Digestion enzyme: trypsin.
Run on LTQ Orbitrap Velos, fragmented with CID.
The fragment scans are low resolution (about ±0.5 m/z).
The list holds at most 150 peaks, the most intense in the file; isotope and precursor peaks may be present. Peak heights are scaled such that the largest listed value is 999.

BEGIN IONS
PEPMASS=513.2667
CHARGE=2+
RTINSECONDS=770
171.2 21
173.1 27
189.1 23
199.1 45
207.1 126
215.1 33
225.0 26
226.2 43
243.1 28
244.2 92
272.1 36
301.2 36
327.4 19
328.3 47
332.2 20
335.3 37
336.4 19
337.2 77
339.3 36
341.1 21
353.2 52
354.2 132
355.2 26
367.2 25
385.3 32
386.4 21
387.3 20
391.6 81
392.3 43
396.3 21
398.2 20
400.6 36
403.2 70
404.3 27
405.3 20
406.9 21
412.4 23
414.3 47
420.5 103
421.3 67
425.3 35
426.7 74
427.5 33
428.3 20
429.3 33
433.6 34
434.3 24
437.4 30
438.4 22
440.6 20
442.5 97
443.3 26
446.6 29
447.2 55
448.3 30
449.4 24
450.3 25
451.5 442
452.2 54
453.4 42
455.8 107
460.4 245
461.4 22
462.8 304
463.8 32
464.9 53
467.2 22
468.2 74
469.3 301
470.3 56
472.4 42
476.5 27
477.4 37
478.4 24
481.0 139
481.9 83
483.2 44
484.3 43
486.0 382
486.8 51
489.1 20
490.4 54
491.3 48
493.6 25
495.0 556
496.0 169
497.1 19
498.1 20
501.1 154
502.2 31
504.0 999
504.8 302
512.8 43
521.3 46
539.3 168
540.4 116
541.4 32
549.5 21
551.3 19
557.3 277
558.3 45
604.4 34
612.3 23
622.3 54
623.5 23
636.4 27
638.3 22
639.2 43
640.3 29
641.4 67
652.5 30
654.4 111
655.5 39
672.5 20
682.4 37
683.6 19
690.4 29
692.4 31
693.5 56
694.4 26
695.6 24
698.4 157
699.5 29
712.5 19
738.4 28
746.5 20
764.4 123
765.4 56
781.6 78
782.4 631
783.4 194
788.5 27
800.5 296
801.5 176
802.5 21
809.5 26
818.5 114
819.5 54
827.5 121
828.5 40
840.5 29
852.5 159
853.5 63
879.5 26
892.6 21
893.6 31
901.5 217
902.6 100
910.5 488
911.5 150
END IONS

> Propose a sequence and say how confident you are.
  TPEGTAPQKP (confidence 99%)

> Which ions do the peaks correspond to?
ion	m/z
a2	171.2
b2	199.1
y2	244.2
y3-H2O	354.2
b4	385.3
b9^2+	455.8
y9^2+	462.8
b5-H2O	468.2
y4	469.3
y4 isotope	470.3
precursor-H2O^2+	504.0
b6-H2O	539.3
b6	557.3
b6 isotope	558.3
b7	654.4
b7 isotope	655.5
y7	698.4
y7 isotope	699.5
b8-H2O	764.4
b8	782.4
b8 isotope	783.4
y8	827.5
y8 isotope	828.5
b9	910.5
b9 isotope	911.5

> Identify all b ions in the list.
b2, b4, b6, b7, b8 and b9.